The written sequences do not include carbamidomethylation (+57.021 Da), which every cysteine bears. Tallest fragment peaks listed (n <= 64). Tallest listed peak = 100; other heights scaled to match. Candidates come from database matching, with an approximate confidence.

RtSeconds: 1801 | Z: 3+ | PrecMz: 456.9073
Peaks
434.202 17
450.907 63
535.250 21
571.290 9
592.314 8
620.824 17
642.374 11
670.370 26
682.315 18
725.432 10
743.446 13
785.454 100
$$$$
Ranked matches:
1) QGVRFVFTDGSR, probability 0.90
Chemical formula: C60H93N19O18; Precursor mass error: +4.0 ppm; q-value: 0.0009
Fragment assignments:
y4	434.202
precursor-18^3	450.907
y5	535.250
y10^2	592.314
y11^2	620.824
b6-17	670.370
y6	682.315

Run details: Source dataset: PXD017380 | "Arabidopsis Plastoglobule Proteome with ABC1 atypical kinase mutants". Species: Arabidopsis thaliana. Sample conditions: strain: Col-0; time: 2.5 weeks growth; medium: soil, 16 hour photoperiod. Peptides were generated by digestion with trypsin. Measured on Q Exactive.